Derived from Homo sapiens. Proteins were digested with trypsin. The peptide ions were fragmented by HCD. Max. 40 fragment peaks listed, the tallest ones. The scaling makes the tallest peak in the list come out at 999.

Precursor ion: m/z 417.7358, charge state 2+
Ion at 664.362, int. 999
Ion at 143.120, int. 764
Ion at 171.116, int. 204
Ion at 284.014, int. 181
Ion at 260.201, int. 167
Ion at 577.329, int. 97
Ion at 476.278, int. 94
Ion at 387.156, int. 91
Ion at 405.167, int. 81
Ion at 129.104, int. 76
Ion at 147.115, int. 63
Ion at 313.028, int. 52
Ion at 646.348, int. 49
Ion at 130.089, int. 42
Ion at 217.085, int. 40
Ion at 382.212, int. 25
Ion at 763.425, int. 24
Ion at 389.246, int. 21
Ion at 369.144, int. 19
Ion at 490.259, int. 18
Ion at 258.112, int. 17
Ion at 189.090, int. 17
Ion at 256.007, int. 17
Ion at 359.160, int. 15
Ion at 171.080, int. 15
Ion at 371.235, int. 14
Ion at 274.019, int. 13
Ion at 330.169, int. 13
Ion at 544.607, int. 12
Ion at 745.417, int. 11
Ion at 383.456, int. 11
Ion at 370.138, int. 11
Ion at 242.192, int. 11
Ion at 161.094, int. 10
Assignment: AVSTSELK (0.99)
PTMs: none; Molecular formula: C35H63N9O14; Mass error: +9.1 ppm; Share of listed intensity explained: 85%; Cleavages seen: 7 of 7; Order not fixed by the main ion series: none
Annotation: 147.12: y1 +K, 260.20: y2 +L, 389.25: y3 +E, 476.28: y4 +S, 577.33: y5 +T, 664.36: y6 +S, 763.43: y7 +V, 171.12: b2 +AV, 129.10: y1-H2O, 130.09: y1-NH3, 242.19: y2-H2O, 371.24: y3-H2O, 646.35: y6-H2O, 745.42: y7-H2O, 143.12: a2, 161.09: int ST-CO, 171.08: int ST-H2O, 189.09: int ST, 217.09: int SE, 330.17: int SEL, 405.17: int STSE